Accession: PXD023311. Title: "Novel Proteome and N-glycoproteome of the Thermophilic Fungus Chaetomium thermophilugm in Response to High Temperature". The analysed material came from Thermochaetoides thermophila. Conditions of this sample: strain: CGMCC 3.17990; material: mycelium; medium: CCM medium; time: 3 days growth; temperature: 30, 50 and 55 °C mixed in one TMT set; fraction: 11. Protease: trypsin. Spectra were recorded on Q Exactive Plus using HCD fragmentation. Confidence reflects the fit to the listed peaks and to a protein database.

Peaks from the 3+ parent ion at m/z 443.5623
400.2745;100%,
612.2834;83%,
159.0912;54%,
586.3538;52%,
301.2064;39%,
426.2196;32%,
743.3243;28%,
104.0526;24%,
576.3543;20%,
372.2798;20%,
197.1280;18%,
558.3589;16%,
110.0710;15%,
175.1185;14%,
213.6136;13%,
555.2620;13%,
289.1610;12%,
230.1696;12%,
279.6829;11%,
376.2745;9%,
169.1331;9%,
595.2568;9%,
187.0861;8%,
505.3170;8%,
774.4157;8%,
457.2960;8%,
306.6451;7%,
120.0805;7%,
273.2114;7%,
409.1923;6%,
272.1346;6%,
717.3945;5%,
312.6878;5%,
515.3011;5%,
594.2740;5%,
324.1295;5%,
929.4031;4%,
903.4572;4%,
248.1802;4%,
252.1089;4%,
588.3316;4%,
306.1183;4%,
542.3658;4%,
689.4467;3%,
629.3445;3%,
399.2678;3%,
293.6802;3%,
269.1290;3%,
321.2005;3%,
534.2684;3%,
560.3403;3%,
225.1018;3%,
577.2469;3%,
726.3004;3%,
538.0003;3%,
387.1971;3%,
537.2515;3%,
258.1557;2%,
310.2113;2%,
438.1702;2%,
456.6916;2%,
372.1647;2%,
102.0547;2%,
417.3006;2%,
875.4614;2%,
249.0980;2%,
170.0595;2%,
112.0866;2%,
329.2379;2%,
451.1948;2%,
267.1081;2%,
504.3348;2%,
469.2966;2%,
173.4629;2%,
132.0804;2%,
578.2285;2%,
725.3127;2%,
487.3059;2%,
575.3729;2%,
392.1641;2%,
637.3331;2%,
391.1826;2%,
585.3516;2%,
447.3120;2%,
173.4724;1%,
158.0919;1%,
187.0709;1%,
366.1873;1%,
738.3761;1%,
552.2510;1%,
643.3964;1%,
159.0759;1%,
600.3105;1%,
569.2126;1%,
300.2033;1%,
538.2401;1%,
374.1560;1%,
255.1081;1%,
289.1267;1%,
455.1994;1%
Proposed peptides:
1. (+229.16)-AVWMGEHNR (confidence 99%)
PTMs: a TMT 6/10/11-plex tag on the N-terminus; Formula: C55[13C]4H90N17[15N]O15S; Theoretical neutral mass: 1327.6658 Da; Explained intensity: 76%; Cleavages seen: 8 of 8; Taxon: Chaetomium thermophilum; Residues the ladder does not order: none
Labelled peaks: 102.0547: imm(E) | 104.0526: imm(M) | 110.0710: imm(H) | 112.0866: imm(R-NH3) | 158.0919: y1-NH3 | 159.0759: int(GE-CO) | 159.0912: imm(W) | 175.1185: y1 | 187.0709: int(GE) | 213.6136: y3^2+ | 230.1696: whole tag | 249.0980: int(EH-H2O) | 252.1089: int(HN) | 267.1081: int(EH) | 269.1290: y4-H2O^2+ | 272.1346: y2-NH3 | 273.2114: a1 | 289.1610: y2 | 301.2064: b1 | 306.1183: int(GEH-H2O) | 306.6451: y5^2+ | 324.1295: int(GEH) | 372.1647: y6^2+ | 372.2798: a2 | 400.2745: b2 | 409.1923: y3-NH3 | 426.2196: y3 | 438.1702: int(GEHN) | 456.6916: y7-NH3^2+ | 537.2515: y4-H2O | 538.2401: y4-NH3 | 555.2620: y4 | 558.3589: a3 | 586.3538: b3 | 594.2740: y5-H2O | 595.2568: y5-NH3 | 612.2834: y5 | 717.3945: b4 | 725.3127: y6-H2O | 726.3004: y6-NH3 | 743.3243: y6 | 774.4157: b5 | 875.4614: a6 | 903.4572: b6 | 929.4031: y7